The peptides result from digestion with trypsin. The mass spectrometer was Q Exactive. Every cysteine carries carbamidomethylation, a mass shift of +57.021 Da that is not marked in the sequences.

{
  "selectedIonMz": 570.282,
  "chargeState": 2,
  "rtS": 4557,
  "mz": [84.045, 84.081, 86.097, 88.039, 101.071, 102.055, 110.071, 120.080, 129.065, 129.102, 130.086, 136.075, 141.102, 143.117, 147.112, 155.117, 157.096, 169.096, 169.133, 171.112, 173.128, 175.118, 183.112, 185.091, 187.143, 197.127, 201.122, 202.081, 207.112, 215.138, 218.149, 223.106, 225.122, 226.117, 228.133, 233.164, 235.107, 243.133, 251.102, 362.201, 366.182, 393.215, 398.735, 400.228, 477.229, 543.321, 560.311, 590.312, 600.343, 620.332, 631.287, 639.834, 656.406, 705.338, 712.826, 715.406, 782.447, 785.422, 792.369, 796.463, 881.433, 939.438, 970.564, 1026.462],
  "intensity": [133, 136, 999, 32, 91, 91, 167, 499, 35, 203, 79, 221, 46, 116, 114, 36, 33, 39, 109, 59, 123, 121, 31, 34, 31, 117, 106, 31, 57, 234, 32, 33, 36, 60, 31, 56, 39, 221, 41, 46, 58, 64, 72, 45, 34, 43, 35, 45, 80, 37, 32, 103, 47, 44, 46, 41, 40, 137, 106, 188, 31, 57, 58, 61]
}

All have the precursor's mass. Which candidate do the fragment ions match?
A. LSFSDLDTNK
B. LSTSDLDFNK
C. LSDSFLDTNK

A, peptide LSFSDLDTNK. Matched ions (b and y): 9 for A, 4 for B and 7 for C.

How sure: secure, 99%
Explained peaks: {"84.08": "imm(K-NH3)", "86.10": "imm(L/I)", "88.04": "imm(D)", "120.08": "imm(F)", "129.10": "y1-H2O", "130.09": "y1-NH3", "147.11": "y1", "173.13": "a2", "183.11": "b2-H2O", "201.12": "b2", "362.20": "y3", "477.23": "y4", "590.31": "y5", "705.34": "y6", "792.37": "y7", "939.44": "y8", "1026.46": "y9"}